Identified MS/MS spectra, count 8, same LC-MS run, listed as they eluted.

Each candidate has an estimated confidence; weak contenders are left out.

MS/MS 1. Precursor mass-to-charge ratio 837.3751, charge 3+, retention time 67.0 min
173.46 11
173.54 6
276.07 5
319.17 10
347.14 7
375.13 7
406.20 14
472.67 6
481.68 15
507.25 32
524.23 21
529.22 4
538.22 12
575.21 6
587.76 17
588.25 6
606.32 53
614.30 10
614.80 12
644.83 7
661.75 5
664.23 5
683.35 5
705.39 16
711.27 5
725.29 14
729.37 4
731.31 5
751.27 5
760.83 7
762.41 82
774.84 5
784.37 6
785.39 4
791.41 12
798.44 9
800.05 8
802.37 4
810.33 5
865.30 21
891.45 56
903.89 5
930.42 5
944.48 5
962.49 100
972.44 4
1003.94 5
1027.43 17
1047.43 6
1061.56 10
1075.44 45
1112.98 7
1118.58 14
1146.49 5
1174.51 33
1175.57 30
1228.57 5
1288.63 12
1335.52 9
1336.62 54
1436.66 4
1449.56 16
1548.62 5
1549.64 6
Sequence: DSC[Carboxymethyl]KGDSGGPLVC[Carboxymethyl]GGVAEGVVTSGSR
Posterior probability: 0.99
Lower-ranked matches: none
Modifications: carboxymethylation on C3 and carboxymethylation on C13
Calculated monoisotopic mass: 2509.1061 Da
Share of listed intensity explained: 71%
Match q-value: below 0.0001
Source protein: Complement factor D (CFD, P51779)
Fragment assignments: 962.49 y_10, 762.41 y_8, 891.45 y_9, 1336.62 y_14, 606.32 y_6, 1075.44 b_11, 1174.51 b_12, 507.25 y_5, 865.30 b_9, 587.76 b_12²⁺, 705.39 y_7, 1449.56 b_15, 481.68 b_10²⁺, 725.29 b_15²⁺, 1118.58 y_12, 406.20 y_4, 538.22 b_11²⁺, 1061.56 y_11, 319.17 y_3, 1335.52 b_13, 347.14 C[Carboxymethyl]KG internal, 375.13 VC[Carboxymethyl]GG internal, 472.67 b_10-H2O²⁺, 664.23 b_6, 1548.62 b_16, 276.07 C[Carboxymethyl]GG internal, 944.48 y_10-H2O, 529.22 b_11-H2O²⁺

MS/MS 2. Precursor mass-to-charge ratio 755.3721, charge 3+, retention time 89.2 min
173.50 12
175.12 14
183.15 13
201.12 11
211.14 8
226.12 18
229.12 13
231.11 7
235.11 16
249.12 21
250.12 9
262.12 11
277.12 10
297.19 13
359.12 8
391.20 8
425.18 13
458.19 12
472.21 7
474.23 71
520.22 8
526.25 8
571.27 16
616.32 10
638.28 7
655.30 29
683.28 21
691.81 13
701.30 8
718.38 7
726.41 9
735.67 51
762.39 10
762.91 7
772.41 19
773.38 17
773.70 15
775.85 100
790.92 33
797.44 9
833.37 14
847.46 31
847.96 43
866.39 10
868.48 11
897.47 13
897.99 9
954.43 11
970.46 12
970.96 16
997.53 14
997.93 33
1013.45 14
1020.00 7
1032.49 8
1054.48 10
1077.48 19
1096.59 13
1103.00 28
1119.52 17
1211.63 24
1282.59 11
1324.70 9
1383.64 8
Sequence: GPAVGIDLGTTYSC[Carboxymethyl]VGVFQHGK
Posterior probability: 0.90
Lower-ranked matches: none
Modifications: carboxymethylation on C14
Calculated monoisotopic mass: 2263.0943 Da
Share of listed intensity explained: 12%
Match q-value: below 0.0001
Fragment assignments: 772.41 y_7, 226.12 b_3, 1119.52 y_10, 970.96 y_18²⁺ isotope, 970.46 y_18²⁺, 1282.59 y_11, 616.32 y_5, 1383.64 y_12, 1032.49 y_9, 1020.00 y_19²⁺

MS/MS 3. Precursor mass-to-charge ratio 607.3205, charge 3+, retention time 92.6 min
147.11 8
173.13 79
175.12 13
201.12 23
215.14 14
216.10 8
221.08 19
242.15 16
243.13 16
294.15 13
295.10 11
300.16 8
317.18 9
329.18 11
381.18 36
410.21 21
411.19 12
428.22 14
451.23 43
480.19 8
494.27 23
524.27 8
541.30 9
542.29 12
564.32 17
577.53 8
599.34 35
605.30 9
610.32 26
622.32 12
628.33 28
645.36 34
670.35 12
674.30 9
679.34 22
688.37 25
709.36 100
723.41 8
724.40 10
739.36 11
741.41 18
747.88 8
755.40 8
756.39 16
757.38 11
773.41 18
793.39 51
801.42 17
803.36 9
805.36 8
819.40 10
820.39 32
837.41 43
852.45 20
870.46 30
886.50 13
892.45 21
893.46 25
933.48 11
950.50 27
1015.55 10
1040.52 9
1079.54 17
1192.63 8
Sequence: TVQGLEIELQSQLSM[Oxidation]K
Posterior probability: 0.99
Lower-ranked matches: none
Modifications: oxidation on M15
Calculated monoisotopic mass: 1818.9397 Da
Share of listed intensity explained: 62%
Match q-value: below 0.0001
Source protein: Keratin 15 (KRT15, A0A8D1RBU8)
Fragment assignments: 709.36 y_6, 173.13 a_2, 837.41 y_7, 381.18 y_3, 645.36 y_6-CH4SO, 820.39 y_7-NH3, 870.46 b_8, 628.33 b_6, 950.50 y_8, 610.32 b_6-H2O, 494.27 y_4, 201.12 b_2, 410.21 y_7-H2O²⁺, 852.45 b_8-H2O, 741.41 b_7, 773.41 y_7-CH4SO, 801.42 y_14-H2O²⁺, 1079.54 y_9, 243.13 LE internal, 242.15 LQ internal, 215.14 LE-CO internal, 428.22 QGLE internal, 886.50 y_8-CH4SO, 294.15 y_2, 622.32 y_5, 329.18 b_3, 933.48 y_8-NH3, 819.40 y_7-H2O, 605.30 y_5-NH3, 300.16 GLE internal, 723.41 b_7-H2O, 147.11 y_1, 1192.63 y_10, 216.10 QS internal

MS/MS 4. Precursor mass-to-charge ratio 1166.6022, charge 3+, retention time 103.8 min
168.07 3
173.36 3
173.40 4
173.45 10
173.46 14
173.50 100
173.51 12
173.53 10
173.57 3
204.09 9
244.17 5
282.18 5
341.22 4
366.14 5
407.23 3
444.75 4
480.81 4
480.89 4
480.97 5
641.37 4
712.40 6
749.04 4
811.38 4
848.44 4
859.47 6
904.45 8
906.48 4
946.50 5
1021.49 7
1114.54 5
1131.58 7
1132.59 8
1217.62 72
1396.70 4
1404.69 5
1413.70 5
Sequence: VIQAQTAFSANPANPAILSEASVPVSQDGNLYPK
Posterior probability: 0.90
Lower-ranked matches: none
Modifications: none
Calculated monoisotopic mass: 3496.7838 Da
Share of listed intensity explained: 41%
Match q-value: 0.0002
Source protein: Syndecan binding protein (SDCBP, A0A8D1PT18)
Fragment assignments: 1217.62 y_11, 1132.59 b_11 isotope, 1021.49 y_9, 1131.58 b_11, 859.47 b_8, 712.40 b_7, 244.17 y_2, 282.18 PAI internal, 946.50 b_9, 1114.54 b_11-NH3, 1413.70 b_14, 1396.70 b_14-NH3, 641.37 b_6, 341.22 b_3, 407.23 y_3

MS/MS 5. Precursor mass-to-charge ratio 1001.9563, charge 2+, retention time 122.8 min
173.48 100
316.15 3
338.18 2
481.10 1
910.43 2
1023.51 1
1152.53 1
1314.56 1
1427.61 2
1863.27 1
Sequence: SLDLFNC[Carboxymethyl]EITNLEDYR
Posterior probability: 0.90
Lower-ranked matches: none
Modifications: carboxymethylation on C7
Calculated monoisotopic mass: 2001.8990 Da
Share of listed intensity explained: 10%
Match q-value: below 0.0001
Fragment assignments: 316.15 b_3, 910.43 y_7, 1427.61 y_11, 338.18 y_2, 1023.51 y_8, 1152.53 y_9

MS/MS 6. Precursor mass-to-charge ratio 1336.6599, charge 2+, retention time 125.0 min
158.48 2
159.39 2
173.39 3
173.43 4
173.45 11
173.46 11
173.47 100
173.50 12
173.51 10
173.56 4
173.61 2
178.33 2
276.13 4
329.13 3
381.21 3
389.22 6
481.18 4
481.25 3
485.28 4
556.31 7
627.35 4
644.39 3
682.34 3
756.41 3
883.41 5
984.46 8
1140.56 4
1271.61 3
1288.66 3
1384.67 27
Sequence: QFLLAAEATDDIPFGVTSNSDVFSK
Posterior probability: 0.90
Lower-ranked matches: none
Modifications: none
Calculated monoisotopic mass: 2671.3017 Da
Share of listed intensity explained: 32%
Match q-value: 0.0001
Fragment assignments: 1384.67 y_13, 984.46 y_9, 556.31 b_5-NH3, 389.22 b_3, 883.41 y_8, 1140.56 y_11, 627.35 b_6-NH3, 276.13 b_2, 485.28 b_4-NH3, 381.21 y_3, 1271.61 b_12-NH3, 682.34 y_6, 1288.66 b_12, 644.39 b_6

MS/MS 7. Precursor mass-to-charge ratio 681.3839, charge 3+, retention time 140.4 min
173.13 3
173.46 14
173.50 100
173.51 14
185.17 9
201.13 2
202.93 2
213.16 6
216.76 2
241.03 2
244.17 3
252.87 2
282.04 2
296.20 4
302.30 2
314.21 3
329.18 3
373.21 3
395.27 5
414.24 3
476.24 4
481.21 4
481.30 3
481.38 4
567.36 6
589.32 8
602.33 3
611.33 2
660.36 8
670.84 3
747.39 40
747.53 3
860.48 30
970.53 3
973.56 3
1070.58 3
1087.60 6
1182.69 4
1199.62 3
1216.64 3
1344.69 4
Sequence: VLTVTAIQENLISALEEAK
Posterior probability: 0.99
Lower-ranked matches: none
Modifications: none
Calculated monoisotopic mass: 2041.1307 Da
Share of listed intensity explained: 48%
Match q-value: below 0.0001
Fragment assignments: 747.39 y_7, 860.48 y_8, 185.17 a_2, 660.36 y_6, 589.32 y_5, 1087.60 y_10, 567.36 b_6-H2O, 213.16 b_2, 395.27 b_4-H2O, 476.24 y_4, 1182.69 b_11, 1344.69 y_12, 296.20 b_3-H2O, 1216.64 y_11, 414.24 TAIQ internal, 1199.62 y_11-NH3, 314.21 b_3, 1070.58 y_10-NH3, 329.18 y_3-H2O, 373.21 TVTA internal, 973.56 y_9, 201.13 y_2-NH3

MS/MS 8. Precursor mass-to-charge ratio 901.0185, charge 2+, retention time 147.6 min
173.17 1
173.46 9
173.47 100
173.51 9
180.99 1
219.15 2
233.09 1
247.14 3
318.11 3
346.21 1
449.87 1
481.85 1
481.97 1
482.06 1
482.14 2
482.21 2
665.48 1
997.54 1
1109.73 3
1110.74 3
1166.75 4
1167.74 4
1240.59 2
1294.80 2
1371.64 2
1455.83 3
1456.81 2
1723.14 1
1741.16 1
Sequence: VFVC[Carboxymethyl]GAGPIGLVSLLVAK
Posterior probability: 0.90
Lower-ranked matches: none
Modifications: carboxymethylation on C4
Calculated monoisotopic mass: 1800.0219 Da
Share of listed intensity explained: 13%
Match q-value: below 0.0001
Fragment assignments: 1166.75 y_12, 1455.83 y_15, 247.14 b_2, 1110.74 y_11 isotope, 1109.73 y_11, 1294.80 y_14, 219.15 a_2, 346.21 b_3

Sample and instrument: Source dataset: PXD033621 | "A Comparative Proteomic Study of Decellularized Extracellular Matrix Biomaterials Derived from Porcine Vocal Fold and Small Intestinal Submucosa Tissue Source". Sample origin: Sus scrofa. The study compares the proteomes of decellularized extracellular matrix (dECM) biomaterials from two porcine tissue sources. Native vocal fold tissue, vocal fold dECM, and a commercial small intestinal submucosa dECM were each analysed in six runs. Sample conditions: material: vocal fold; treatment: decellularized. The proteins underwent trypsin digestion. Instrument for these spectra: Orbitrap Fusion.